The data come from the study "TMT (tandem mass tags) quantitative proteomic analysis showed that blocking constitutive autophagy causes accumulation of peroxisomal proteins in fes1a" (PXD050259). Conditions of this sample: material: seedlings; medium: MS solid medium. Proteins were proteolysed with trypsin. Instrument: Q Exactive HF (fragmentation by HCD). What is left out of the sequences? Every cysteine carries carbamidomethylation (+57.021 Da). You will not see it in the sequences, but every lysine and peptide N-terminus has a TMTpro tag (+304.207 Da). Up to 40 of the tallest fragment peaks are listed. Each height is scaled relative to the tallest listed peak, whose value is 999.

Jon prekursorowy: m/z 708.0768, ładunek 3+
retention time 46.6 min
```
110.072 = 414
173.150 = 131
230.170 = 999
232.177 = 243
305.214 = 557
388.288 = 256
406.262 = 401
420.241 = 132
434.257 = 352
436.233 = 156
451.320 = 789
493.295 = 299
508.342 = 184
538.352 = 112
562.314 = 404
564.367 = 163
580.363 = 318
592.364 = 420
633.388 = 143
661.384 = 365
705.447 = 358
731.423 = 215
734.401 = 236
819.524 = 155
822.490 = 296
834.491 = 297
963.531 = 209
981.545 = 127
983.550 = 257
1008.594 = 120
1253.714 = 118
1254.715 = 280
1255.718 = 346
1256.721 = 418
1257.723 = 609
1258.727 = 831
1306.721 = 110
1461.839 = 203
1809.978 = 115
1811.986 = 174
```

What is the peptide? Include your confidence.
1) EQVPPYERPALSK	very strong, 99%

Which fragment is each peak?
ion	m/z
y1	451.320
y2	538.352
y5	819.524
y10	1461.839
y10(2+)	731.423
b1	434.257
b2	562.314
b3	661.384
y4-NH3	705.447
a1	406.262
a3	633.388
tag ion	305.214
Probably mixed in: TSVLEEK, charge 2, m/z 707.43; its peaks: b2 493.295, y2 580.363, b3 592.364, y4 822.490, b5 834.491, b6 963.531, y6 1008.594